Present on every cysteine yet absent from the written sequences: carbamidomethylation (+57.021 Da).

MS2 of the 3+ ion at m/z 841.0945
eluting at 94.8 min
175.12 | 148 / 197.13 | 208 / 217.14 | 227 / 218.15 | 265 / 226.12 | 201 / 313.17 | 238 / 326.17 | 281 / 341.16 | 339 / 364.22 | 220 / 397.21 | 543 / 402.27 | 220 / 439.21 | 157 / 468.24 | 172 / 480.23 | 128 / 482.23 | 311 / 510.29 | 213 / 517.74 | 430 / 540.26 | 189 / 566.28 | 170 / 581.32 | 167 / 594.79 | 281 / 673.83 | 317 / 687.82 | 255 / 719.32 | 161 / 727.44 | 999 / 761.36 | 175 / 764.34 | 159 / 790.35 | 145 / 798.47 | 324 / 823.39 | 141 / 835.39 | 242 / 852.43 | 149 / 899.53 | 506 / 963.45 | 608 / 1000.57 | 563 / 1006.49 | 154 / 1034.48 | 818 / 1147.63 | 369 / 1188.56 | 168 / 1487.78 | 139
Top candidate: MLGHTSHAQAPGWFTTAPVEAIAK, confident, 99%
Mods: none | Molecular formula: C114H173N31O32S | Monoisotopic mass: 2520.2584 Da | Precursor error: +1.3 ppm | Intensity explained: 85% | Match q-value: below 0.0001 | Taxon: Cupriavidus metallidurans | Observed mass: 2520.262 Da
Identified fragments: 218.15 -> y2+ +AK, 402.27 -> y4+ +AI, 727.44 -> y7+ +PVE, 364.22 -> y7++, 798.47 -> y8+ +A, 899.53 -> y9+ +T, 1000.57 -> y10+ +T, 1147.63 -> y11+ +F, 1487.78 -> y14+ +PGW, 439.21 -> b4+, 540.26 -> b5+ +T, 764.34 -> b7+ +SH, 835.39 -> b8+ +A, 963.45 -> b9+ +Q, 482.23 -> b9++, 1034.48 -> b10+ +A, 517.74 -> b10++, 566.28 -> b11++ +P, 1188.56 -> b12+ +G, 594.79 -> b12++, 687.82 -> b13++ +W, 761.36 -> b14++ +F, 217.14 -> a2+, 1006.49 -> a10+, 197.13 -> int PV, 226.12 -> int APG, 326.17 -> int PVE, 341.16 -> int PGW, 397.21 -> int APVE, 510.29 -> int PVEAI

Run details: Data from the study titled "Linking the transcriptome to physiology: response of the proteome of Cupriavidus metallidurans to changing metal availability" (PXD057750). Organism(s): Cupriavidus metallidurans CH34. Experimental condition: medium: Tris-buffered mineral salt medium with sodium gluconate. Digested with trypsin. Setup: Orbitrap Exploris 480, HCD.